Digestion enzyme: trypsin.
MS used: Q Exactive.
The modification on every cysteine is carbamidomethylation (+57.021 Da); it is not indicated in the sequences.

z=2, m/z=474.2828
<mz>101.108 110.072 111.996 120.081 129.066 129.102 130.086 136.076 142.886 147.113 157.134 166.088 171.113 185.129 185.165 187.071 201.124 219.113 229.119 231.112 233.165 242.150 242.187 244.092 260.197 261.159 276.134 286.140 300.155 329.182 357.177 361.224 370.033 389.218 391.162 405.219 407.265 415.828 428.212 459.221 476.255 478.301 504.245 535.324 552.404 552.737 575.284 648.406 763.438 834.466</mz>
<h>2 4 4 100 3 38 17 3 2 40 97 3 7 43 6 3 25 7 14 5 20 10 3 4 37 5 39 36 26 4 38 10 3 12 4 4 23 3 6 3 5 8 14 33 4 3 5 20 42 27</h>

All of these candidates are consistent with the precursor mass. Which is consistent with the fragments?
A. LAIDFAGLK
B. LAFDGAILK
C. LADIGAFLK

C - LADIGAFLK. b and y ions with a match: 6 for A, 7 for B and 10 for C.

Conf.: secure
Fragment annotation:
147.113,y1
260.197,y2
407.265,y3
478.301,y4
535.324,y5
648.406,y6
763.438,y7
834.466,y8
185.129,b2
300.155,b3
129.102,y1-18
130.086,y1-17
242.187,y2-18
157.134,a2
129.066,int(GA)
171.113,int(IG)
187.071,int(AD)
201.124,int(DI-28)
219.113,int(AF)
229.119,int(DI)
233.165,int(FL-28)
242.150,int(IGA)
261.159,int(FL)
276.134,int(GAF)
286.140,int(DIG)
357.177,int(ADIG)
389.218,int(IGAF)
101.108,imm. K
120.081,imm. F